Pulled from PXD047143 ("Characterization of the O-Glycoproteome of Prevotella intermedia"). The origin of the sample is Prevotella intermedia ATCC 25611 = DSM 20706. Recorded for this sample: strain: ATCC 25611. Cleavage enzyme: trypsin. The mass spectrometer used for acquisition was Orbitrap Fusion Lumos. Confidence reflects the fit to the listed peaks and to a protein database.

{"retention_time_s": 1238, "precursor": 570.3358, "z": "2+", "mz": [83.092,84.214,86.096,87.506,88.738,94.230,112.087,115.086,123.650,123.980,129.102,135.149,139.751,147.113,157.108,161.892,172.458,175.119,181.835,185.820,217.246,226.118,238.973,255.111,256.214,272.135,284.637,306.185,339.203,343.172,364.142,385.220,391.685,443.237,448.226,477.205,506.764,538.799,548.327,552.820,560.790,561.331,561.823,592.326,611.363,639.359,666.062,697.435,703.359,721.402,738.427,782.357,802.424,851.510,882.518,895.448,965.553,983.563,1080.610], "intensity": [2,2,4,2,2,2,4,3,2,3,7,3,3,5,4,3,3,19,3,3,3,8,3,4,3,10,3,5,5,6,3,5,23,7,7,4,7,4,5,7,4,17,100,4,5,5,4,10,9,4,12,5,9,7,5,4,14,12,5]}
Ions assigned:
y1: 175.119
y6: 697.435
y8: 882.518
y9: 983.563
b4: 443.237
b6: 639.359
b7: 738.427
b8: 851.510
b9: 965.553
y1-H2O: 157.108
y2-NH3: 272.135
y3-NH3: 385.220
b7-NH3: 721.402
a6: 611.363
parent-H2O^2+: 561.331
parent-NH3^2+: 561.823
internal QP: 226.118
imm L/I: 86.096
imm R-NH3: 112.087
First choice: RTGQPVVINR, very strong, 99%
Elemental formula: C48H86N18O14
Theoretical neutral mass: 1138.6571 Da
Mass error: -0.0 ppm
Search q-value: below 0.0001
Precursor neutral mass: 1138.657 Da
Residues the ladder does not order: G3-Q4, P5-V6